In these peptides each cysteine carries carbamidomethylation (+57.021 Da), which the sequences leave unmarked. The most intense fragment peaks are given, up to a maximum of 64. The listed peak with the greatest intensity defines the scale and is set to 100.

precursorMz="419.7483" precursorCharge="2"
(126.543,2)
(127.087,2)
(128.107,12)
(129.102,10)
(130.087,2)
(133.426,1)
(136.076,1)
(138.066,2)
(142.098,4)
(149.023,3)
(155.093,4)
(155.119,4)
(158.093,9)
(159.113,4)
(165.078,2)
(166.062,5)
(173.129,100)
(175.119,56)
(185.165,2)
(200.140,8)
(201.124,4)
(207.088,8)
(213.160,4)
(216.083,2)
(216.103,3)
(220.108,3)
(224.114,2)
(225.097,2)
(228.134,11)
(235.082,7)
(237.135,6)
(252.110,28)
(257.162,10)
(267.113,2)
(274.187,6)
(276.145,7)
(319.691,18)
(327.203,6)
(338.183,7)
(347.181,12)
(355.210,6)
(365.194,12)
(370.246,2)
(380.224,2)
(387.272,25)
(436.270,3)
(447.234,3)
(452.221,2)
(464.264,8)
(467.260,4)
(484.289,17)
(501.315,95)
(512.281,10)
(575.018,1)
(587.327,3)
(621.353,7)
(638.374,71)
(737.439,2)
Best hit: TVHNLVR (prob. 99%)
Mods: none; Molecular formula: C36H63N13O10; Calculated monoisotopic mass: 837.4821 Da; Matched intensity: 80%; Backbone bonds with an ion: 6 of 6; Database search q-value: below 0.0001; Source protein: Bifunctional polymyxin resistance protein ArnA (arnA, B4ETL7); Order not shown by the fragments: none
Interpreted peaks:
175.119,y1
274.187,y2
387.272,y3
501.315,y4
638.374,y5
319.691,y5^2+
737.439,y6
201.124,b2
338.183,b3
452.221,b4
158.093,y1-NH3
257.162,y2-NH3
370.246,y3-NH3
484.289,y4-NH3
621.353,y5-NH3
173.129,a2
185.165,internal LV-CO
200.140,internal NL-CO
213.160,internal LV
224.114,internal HN-CO
228.134,internal NL
237.135,internal VH
252.110,internal HN
327.203,internal NLV
365.194,internal HNL
464.264,internal VHNL

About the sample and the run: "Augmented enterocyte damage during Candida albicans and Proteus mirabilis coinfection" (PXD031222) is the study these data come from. The study covers Candida albicans and Proteus mirabilis HI4320. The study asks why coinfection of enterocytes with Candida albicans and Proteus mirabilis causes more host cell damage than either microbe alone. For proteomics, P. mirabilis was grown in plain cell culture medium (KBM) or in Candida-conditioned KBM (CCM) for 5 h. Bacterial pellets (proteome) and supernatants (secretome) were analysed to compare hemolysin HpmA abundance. Digestion: trypsin. Note that the instrument was Q Exactive HF.